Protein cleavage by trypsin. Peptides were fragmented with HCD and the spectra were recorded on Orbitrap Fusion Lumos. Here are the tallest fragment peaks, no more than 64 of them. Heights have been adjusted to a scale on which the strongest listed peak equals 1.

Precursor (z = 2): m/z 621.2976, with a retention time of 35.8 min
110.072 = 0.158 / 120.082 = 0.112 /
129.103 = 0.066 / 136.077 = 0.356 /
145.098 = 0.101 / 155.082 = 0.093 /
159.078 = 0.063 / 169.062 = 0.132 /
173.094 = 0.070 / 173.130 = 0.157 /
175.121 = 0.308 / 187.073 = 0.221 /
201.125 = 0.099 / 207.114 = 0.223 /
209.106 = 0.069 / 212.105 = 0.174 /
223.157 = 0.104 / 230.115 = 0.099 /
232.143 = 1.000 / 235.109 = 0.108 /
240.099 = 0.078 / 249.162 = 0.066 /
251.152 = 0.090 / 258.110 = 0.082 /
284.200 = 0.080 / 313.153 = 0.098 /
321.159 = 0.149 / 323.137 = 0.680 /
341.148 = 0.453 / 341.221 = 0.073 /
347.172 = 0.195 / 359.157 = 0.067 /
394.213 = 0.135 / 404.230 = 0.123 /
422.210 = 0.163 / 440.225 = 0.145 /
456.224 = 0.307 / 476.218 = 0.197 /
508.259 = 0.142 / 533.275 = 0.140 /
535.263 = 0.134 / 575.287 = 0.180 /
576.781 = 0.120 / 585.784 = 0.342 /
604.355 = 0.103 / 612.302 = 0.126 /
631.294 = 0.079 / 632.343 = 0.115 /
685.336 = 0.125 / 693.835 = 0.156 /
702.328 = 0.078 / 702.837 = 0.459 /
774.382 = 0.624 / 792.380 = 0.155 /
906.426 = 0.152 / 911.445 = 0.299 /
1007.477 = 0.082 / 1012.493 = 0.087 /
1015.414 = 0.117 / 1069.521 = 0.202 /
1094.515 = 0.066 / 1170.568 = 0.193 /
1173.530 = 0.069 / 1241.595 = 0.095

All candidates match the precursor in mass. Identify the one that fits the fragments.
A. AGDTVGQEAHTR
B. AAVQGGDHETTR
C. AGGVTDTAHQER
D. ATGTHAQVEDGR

D, namely ATGTHAQVEDGR. A count of matched b and y ions gives 3 for A, 3 for B, 3 for C and 15 for D.

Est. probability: 90%
Ions assigned: y1 = 175.12, y2 = 232.14, y3 = 347.17, y4 = 476.22, y5 = 575.29, y7 = 774.38, y8 = 911.45, y8++ = 456.22, y9 = 1012.49, y10 = 1069.52, y10++ = 535.26, y11 = 1170.57, y11++ = 585.78, b2 = 173.09, b3 = 230.12, y6-H2O = 685.34, y11-H2O++ = 576.78, b2-H2O = 155.08, b3-H2O = 212.11, b4-H2O = 313.15, a2 = 145.10, prec-H2O++ = 612.30, prec = 1241.60, int TG = 159.08, int HA = 209.11, imm. H = 110.07